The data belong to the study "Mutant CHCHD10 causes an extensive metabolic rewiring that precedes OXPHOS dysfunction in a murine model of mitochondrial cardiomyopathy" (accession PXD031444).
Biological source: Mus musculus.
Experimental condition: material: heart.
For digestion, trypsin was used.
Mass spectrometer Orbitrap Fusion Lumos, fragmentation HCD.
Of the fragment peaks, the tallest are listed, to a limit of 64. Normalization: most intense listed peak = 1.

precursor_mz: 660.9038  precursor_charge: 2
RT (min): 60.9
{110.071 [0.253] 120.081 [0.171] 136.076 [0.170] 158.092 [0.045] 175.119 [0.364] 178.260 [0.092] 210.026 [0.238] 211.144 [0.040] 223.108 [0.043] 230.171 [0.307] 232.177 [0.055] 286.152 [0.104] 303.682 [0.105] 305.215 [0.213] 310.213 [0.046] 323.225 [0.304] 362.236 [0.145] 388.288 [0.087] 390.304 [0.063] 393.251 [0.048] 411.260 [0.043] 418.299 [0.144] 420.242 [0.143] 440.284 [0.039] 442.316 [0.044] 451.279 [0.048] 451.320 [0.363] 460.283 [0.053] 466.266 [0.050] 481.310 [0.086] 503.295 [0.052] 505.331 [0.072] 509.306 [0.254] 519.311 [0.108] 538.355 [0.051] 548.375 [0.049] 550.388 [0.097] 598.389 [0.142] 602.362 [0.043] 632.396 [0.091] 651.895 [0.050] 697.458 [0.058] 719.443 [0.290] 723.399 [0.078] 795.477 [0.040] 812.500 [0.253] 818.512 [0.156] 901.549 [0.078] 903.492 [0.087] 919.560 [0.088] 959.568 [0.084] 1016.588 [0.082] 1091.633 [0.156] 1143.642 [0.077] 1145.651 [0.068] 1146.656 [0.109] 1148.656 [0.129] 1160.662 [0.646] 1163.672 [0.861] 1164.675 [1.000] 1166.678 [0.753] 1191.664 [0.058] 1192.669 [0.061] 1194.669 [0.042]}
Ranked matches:
1) [TMTpro]-GFPLVTVQR [very high]
Mods: a TMTpro tag on the N-terminus; Precursor error: +3.4 ppm; Share of listed intensity explained: 26%; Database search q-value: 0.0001; Species: Mus musculus; Precursor neutral mass: 1319.793 Da; Residues the ladder does not order: P3-L4, V7-Q8
Interpreted peaks: y1 (175.12), b4 (719.44), b2 (509.31), y7 (812.50), intact tag (305.22), imm F (120.08), b5 (818.51), b1 (362.24), y2-NH3 (286.15), b6 (919.56), a2 (481.31), y8 (959.57), b6-H2O (901.55), y4 (503.30), precursor-H2O²⁺ (651.90), int PLV (310.21), y1-NH3 (158.09), int PLVT (411.26), y5 (602.36), y7-NH3 (795.48)